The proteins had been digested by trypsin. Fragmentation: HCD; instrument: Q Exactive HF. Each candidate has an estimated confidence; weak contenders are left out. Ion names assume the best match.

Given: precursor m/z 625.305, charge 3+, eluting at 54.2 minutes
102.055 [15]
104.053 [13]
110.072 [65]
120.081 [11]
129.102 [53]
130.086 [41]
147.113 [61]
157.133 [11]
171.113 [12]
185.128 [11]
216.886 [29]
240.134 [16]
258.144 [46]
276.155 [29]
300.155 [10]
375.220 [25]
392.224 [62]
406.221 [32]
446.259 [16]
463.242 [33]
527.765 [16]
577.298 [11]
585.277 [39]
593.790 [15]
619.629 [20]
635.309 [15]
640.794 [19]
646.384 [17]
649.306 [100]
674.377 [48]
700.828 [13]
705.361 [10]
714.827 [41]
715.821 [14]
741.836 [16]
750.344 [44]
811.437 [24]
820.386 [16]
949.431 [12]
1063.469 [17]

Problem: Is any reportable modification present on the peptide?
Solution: No, nothing to report.

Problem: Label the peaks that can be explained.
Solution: 147.113 -> y1, 276.155 -> y2, 446.259 -> y4, 577.298 -> y5, 705.361 -> y6, 820.386 -> y7, 949.431 -> y8, 1063.469 -> y9, 674.377 -> b5, 811.437 -> b6, 406.221 -> b6++, 463.242 -> b7++, 527.765 -> b8++, 585.277 -> b9++, 649.306 -> b10++, 714.827 -> b11++, 750.344 -> b12++, 129.102 -> y1-H2O, 130.086 -> y1-NH3, 258.144 -> y2-H2O, 640.794 -> b10-NH3++, 741.836 -> b12-NH3++, 646.384 -> a5, 619.629 -> precursor-NH3+++, 171.113 -> internal AV, 300.155 -> internal AVE, 102.055 -> immonium E, 104.053 -> immonium M, 110.072 -> immonium H, 120.081 -> immonium F

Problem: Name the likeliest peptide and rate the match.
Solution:
  AFRWLHNEDQMAVEK	almost certain

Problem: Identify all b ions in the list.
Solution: b5, b6, b7, b8, b9, b10, b11 and b12.

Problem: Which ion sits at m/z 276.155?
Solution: What appears at m/z 276.155 is y2, namely the last 2 residues (EK), charge 1+.

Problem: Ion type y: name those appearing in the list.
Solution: y1, y2, y4, y5, y6, y7, y8 and y9.